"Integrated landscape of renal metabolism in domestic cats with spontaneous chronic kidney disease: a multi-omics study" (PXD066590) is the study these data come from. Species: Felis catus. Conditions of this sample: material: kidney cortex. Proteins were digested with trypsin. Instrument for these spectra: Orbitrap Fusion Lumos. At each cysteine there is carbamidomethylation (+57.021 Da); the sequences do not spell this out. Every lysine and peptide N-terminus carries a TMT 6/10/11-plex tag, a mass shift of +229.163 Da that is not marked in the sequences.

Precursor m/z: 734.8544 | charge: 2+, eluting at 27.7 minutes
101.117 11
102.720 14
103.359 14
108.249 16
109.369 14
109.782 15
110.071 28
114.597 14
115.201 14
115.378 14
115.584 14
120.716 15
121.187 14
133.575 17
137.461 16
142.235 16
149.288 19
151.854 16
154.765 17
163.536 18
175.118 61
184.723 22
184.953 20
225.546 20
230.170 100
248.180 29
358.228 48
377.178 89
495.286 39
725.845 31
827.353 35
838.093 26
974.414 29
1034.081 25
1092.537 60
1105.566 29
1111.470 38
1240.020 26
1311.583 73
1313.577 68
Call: QHFTSFDSDR, secure
Chemical formula: C61[13C]4H94N17[15N]O21; Intensity explained: 47%; Bond coverage: 5 of 9; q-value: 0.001; From protein: EF-hand domain-containing protein (SRI, A0ABI7WBZ3); Protein positions: 156-165; Neutral mass: 1467.694 Da; Order not fixed by the main ion series: T4-D7, S8-D9
Ion assignments:
110.07: imm. H
175.12: y1
230.17: tag ion
358.23: b1
377.18: y3
495.29: b2
725.85: precursor-H2O 2+
827.35: y7
974.41: y8
1092.54: b7
1111.47: y9